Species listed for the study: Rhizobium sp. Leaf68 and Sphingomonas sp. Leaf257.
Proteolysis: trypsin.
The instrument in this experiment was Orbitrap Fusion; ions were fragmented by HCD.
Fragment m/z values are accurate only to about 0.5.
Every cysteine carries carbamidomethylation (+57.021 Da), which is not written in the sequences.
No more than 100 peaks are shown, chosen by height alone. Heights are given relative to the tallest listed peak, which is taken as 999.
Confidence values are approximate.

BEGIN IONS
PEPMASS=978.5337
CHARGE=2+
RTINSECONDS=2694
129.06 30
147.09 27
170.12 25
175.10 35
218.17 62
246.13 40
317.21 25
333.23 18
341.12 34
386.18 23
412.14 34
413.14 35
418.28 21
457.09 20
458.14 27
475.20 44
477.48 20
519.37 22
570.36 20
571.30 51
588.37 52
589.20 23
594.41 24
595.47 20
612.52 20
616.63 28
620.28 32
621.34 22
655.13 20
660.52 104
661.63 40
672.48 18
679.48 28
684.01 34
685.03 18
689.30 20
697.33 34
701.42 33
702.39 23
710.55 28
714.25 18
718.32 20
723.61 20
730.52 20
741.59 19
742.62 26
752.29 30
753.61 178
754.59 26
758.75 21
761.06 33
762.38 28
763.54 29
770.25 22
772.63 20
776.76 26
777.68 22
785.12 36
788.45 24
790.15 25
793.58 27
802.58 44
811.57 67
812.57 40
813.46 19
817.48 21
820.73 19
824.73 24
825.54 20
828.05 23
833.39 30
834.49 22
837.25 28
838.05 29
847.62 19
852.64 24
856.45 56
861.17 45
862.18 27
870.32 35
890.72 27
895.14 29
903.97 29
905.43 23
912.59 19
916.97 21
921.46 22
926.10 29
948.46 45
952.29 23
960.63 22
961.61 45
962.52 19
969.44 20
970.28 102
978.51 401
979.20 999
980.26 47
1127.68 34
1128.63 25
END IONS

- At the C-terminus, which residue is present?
  It is lysine (K).

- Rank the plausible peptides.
  NMSAALIKHEQITTTVAK
Confidence in the match: very high

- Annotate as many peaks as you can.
  218.17 y_2
856.45 y_16(2+)
588.37 b_6
571.30 b_6-NH3
475.20 b_5
246.13 b_2
1127.68 y_10
701.42 b_7
620.28 y_6
458.14 b_5-NH3
147.09 y_1
317.21 y_3
1128.63 y_10 isotope
386.18 b_4-H2O
589.20 b_6 isotope
519.37 y_5
418.28 y_4
570.36 b_6-H2O
741.59 y_13(2+)
333.23 b_3

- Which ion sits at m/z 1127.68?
  m/z 1127.68 is due to y_10, that is, the last 10 residues (HEQITTTVAK), charge 1+.

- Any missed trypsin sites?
  Missed cleavage count: 1; located after K8.

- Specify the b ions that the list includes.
  b2, b3, b5, b6 and b7.

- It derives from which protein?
  Large ribosomal subunit protein bL17 (rplQ, A0A7Y7QWH5, Sphingomonas sanguinis), residues 23 to 40.